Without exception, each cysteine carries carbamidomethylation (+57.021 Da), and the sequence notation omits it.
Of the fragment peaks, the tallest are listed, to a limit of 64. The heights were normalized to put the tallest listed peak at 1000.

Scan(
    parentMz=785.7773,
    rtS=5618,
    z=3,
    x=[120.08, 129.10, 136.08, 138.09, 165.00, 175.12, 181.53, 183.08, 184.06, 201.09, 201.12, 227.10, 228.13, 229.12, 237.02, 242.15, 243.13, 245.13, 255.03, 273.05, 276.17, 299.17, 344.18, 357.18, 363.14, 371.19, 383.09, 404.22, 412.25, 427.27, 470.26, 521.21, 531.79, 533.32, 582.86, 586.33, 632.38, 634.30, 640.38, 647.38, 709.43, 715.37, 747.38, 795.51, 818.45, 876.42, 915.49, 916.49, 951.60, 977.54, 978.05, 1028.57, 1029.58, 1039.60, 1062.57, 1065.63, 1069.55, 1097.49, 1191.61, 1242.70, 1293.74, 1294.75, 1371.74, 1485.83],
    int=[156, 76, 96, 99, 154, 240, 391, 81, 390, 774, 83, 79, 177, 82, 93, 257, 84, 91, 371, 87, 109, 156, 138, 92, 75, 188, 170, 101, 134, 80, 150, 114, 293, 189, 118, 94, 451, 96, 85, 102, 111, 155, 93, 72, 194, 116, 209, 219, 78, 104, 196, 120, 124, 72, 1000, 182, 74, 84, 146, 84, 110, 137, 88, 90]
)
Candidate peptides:
1. INALIKAAGVNVEPFWPGLFAK (prob. 0.90)
PTMs: none | Molecular formula: C114H175N27O27 | Mass error: -2.1 ppm | Explained intensity: 36% | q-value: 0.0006 | Protein: Large ribosomal subunit protein P1 (RPLP1, P05386) | Species: Homo sapiens | Residues the ladder does not order: I1-N2, I5-A8, G9-V10, P14-F15, P17-K22
Explained peaks: y9 = 1062.57 | y6 = 632.38 | y9^2+ = 531.79 | y7 = 818.45 | b11^2+ = 533.32 | b11 = 1065.63 | b2 = 228.13 | b3 = 299.17 | immonium F = 120.08 | y10 = 1191.61 | b13 isotope = 1294.75 | b4 = 412.25 | b12^2+ = 582.86 | b13 = 1293.74 | b13^2+ = 647.38 | y2-NH3 = 201.12 | b10 = 951.60 | y1-H2O = 129.10 | b8 = 795.51

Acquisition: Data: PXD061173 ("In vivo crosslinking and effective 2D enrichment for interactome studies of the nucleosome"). Origin (species): Homo sapiens. Sample details: strain: K562; material: whole cells; treatment: in vivo crosslinking with DSBSO; dose: 2 mM DSBSO; extract: DBCO bead affinity enrichment of crosslinked peptides, size exclusion fractionation; fraction: SEC fraction 10. Peptides were generated by digestion with trypsin. The peptide ions were fragmented by HCD; the mass spectrometer was Orbitrap Eclipse.